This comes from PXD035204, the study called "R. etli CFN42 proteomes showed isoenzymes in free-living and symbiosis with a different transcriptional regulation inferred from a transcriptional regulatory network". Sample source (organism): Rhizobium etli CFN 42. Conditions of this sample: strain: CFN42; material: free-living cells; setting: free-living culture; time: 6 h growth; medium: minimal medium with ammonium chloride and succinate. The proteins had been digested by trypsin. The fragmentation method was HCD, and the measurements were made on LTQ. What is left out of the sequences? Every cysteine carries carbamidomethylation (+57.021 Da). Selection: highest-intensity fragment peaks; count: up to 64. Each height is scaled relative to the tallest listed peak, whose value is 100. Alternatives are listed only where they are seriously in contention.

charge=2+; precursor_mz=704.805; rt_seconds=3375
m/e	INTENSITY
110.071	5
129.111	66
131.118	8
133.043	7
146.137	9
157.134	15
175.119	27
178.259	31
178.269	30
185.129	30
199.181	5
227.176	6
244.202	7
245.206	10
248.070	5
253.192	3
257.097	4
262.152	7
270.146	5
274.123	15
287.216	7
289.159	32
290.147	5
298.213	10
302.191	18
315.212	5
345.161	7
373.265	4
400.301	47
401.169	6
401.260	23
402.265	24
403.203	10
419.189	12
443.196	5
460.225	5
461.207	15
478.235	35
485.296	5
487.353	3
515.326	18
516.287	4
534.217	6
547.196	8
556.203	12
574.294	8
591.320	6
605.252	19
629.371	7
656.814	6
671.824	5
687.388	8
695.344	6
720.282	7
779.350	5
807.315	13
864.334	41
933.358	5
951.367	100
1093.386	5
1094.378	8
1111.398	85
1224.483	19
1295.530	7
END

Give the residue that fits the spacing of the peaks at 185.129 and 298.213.
The interval measures 113.084 and matches leucine or isoleucine (L/I), residue mass 113.084.

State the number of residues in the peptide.
13 residues in total.

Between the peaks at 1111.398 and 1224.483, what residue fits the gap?
Here the gap is 113.085, a match for leucine or isoleucine (L/I) with its residue mass of 113.084.

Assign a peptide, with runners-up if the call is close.
LAICSGSDADEDR
Probability correct: 0.99

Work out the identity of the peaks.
{"y_9": 951.367, "y_10": 1111.398, "y_8": 864.334, "b_2": 185.129, "y_1": 175.119, "y_5": 605.252, "y_11": 1224.483, "int IC": 274.123, "a_2": 157.134, "y_7": 807.315, "y_10²⁺": 556.203, "y_3": 419.189, "b_3": 298.213, "y_10-H2O²⁺": 547.196, "y_10-NH3": 1094.378, "imm. C(cam)": 133.043, "y_6": 720.282, "y_12": 1295.530, "int AIC": 345.161, "y_4": 534.217, "y_10-H2O": 1093.386, "y_9-H2O": 933.358, "y_2": 290.147, "int CS": 248.070}

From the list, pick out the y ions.
y1, y2, y3, y4, y5, y6, y7, y8, y9, y10, y11 and y12.